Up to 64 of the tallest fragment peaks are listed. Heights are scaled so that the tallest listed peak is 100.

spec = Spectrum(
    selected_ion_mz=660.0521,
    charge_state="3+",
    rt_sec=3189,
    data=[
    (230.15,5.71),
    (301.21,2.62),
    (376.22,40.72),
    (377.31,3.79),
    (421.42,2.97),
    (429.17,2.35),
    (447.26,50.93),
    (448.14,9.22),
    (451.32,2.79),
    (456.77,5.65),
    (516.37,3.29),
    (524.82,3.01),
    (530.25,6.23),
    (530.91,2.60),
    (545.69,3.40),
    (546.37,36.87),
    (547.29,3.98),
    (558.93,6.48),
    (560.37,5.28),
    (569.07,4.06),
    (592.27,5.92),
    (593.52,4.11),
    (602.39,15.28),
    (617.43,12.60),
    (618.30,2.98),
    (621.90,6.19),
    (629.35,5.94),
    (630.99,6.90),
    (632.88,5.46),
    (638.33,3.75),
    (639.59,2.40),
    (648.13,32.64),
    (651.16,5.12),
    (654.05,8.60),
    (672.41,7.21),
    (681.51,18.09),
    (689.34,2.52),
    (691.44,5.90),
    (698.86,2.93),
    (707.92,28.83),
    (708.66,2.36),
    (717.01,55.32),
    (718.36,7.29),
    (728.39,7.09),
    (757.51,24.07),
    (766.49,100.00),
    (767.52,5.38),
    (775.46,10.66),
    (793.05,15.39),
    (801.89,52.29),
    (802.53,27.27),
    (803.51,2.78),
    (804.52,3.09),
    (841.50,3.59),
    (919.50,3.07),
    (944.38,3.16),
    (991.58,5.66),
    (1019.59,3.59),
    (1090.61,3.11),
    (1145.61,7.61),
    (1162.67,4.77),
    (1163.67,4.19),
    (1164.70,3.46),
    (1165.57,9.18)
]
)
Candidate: K(+229.16)AEIGIAM(+15.99)GSGTAVAK(+229.16) [0.85] or (+229.16)-KAEIGIAM(+15.99)GSGTAVAK(+229.16) [0.15]
The fragments leave the site open.
Modifications: a TMT 6/10/11-plex tag on K1, oxidation on M8 and a TMT 6/10/11-plex tag on K16; Molecular formula: C80[13C]8H154N20[15N]2O26S; Theoretical neutral mass: 1977.1334 Da; Mass error: +0.5 ppm; Share of listed intensity explained: 71%; Neutral mass: 1977.134 Da; Residues the ladder does not order: K1-G5
Fragment annotation (best match):
m/z 376.22: y1
m/z 377.31: y1 isotope
m/z 447.26: y2
m/z 448.14: y2 isotope
m/z 456.77: b7++
m/z 546.37: y3
m/z 547.29: y3 isotope
m/z 558.93: b9++
m/z 602.39: b10++
m/z 617.43: y4
m/z 618.30: y4 isotope
m/z 630.99: b11++
m/z 654.05: prec-H2O+++
m/z 681.51: b12++
m/z 707.92: b13-H2O++
m/z 717.01: b13++
m/z 718.36: y5
m/z 728.39: b5
m/z 757.51: b14-H2O++ or y6-H2O
m/z 766.49: b14++
m/z 775.46: y6
m/z 793.05: b15-H2O++
m/z 801.89: b15++
m/z 841.50: b6
m/z 919.50: y8

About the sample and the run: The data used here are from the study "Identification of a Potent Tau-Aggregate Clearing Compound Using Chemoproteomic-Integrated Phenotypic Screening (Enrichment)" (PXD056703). The specimen is from Homo sapiens. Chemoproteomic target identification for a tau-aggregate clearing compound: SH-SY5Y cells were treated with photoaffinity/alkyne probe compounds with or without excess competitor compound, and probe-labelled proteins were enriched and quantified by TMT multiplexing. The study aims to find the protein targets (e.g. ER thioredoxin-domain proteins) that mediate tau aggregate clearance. The sample: strain: SH-SY5Y; material: cell lysate; extract: streptavidin enrichment of probe-labelled proteins. Protein cleavage by trypsin. Instrument and fragmentation method: Orbitrap Fusion Lumos, CID. Fragment m/z values are accurate only to about 0.5.